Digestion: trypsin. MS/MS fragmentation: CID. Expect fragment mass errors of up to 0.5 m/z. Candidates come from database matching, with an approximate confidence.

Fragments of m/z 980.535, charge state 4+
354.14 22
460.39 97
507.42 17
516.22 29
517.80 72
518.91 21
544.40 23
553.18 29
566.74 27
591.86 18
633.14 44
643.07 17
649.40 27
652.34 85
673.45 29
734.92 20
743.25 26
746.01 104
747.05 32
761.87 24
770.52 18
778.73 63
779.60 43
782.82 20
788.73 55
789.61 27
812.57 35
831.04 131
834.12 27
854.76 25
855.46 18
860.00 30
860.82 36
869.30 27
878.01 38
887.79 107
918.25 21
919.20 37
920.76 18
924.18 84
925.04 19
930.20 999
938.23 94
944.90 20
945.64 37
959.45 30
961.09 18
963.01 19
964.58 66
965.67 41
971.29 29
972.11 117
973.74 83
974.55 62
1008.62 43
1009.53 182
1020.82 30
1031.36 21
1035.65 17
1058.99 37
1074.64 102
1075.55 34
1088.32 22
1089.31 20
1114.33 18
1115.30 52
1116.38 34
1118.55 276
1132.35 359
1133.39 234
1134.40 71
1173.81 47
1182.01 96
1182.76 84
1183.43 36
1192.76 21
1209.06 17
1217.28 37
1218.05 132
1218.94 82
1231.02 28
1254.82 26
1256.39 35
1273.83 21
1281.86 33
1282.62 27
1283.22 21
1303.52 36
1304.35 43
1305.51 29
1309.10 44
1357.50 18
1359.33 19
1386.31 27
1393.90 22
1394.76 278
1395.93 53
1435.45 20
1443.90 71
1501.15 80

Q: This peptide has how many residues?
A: Its length is 28 residues.

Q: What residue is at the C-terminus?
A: It is lysine (K).

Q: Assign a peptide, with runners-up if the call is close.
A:
#1 (tmt)-NTSTINNGTPQQAQSMAATIK(tmt)PGDDWK(tmt)K(tmt) (confidence 99%)

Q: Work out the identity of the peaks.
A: y3++ 460.39, y7++ 652.34, y14+++ 746.01, y8++ 831.04, y9++ 887.79, y19+++ 930.20, y10++ 938.23, y11++ 973.74, y12++ 1009.53, y13++ 1074.64, y14++ 1118.55, b9 1132.35, b9 M+1 1133.39, y15++ or b27+++ 1182.01, y16++ 1218.05, y17++ 1281.86, y19++ 1394.76, b25++ 1501.15